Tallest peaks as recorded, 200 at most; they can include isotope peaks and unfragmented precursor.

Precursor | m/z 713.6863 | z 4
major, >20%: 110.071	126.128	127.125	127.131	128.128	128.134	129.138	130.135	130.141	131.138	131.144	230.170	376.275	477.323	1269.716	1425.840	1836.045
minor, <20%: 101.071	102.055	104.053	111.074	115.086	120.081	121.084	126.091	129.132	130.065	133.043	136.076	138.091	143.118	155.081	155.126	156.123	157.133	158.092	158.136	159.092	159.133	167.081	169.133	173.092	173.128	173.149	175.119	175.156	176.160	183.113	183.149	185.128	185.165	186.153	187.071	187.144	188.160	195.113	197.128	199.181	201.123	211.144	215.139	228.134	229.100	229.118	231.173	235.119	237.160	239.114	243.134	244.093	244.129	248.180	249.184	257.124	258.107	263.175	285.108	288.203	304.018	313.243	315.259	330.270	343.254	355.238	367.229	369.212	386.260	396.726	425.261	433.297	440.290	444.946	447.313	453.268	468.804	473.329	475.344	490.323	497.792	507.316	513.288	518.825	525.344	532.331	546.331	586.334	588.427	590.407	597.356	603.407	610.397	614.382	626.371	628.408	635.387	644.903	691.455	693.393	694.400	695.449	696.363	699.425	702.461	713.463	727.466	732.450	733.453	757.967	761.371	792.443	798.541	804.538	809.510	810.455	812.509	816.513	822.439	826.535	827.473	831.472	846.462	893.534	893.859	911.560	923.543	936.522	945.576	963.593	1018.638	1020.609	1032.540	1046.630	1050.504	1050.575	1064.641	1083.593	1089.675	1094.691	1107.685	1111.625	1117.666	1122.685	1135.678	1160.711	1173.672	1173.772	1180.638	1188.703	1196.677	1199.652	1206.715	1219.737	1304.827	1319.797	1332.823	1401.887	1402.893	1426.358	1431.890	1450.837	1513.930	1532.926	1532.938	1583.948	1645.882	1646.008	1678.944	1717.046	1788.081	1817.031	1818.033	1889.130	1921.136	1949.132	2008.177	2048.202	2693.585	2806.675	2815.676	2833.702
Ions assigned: {"104.053": "immonium M", "110.071": "immonium H", "111.074": "immonium H 13C", "126.128": "reporter ion", "127.125": "reporter ion", "127.131": "reporter ion", "128.128": "reporter ion", "128.134": "reporter ion", "129.132": "reporter ion", "129.138": "reporter ion", "130.135": "reporter ion", "130.141": "reporter ion", "131.138": "reporter ion", "131.144": "reporter ion", "230.170": "cleaved tag", "231.173": "cleaved tag 13C", "244.129": "int(TAA)", "376.275": "y1+", "475.344": "y2+", "588.427": "y3+", "597.356": "b3-NH3+", "614.382": "b3+", "644.903": "y7++", "727.466": "b4+", "757.967": "y9-H2O++", "798.541": "a5+", "809.510": "b5-NH3+", "816.513": "y5+", "826.535": "b5+", "831.472": "b13-NH3++", "945.576": "b6-H2O+", "963.593": "b6+", "1046.630": "b7-H2O+", "1064.641": "b7+", "1107.685": "a8+", "1117.666": "b8-H2O+", "1135.678": "b8+", "1173.772": "y6+", "1188.703": "b9-H2O+", "1206.715": "b9+", "1319.797": "b10+", "1401.887": "y8+", "1402.893": "y8+ 13C", "1426.358": "p++", "1450.837": "b11+", "1532.926": "y9+", "1646.008": "y10+", "1678.944": "b13+", "1717.046": "y11+", "1788.081": "y12+", "1889.130": "y13+", "2008.177": "y14-H2O+"}
Candidates:
- (+229.16)-RLDLVHTAALMLDK(+229.16)NNLVK(+229.16) [99%]
Monoisotopic mass: 2850.7086 Da
Mass error: +2.6 ppm
Bond coverage: 15 of 18
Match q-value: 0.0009
From protein: U5 small nuclear ribonucleoprotein 200 kDa helicase (SNRNP200, O75643)
Protein positions: 953-971
Neutral mass: 2850.716 Da
Order taken from the database: R1-D3

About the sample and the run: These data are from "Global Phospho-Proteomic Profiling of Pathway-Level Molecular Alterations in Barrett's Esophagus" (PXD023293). Sample origin: Homo sapiens. Sample conditions: material: esophageal biopsy; multiplexed: Barrett's esophagus, paired adjacent normal and non-Barrett's control biopsies. Digested with trypsin. Acquisition instrument: Q Exactive HF-X. Fragments with a clear isotope pattern were recalculated as singly charged ions.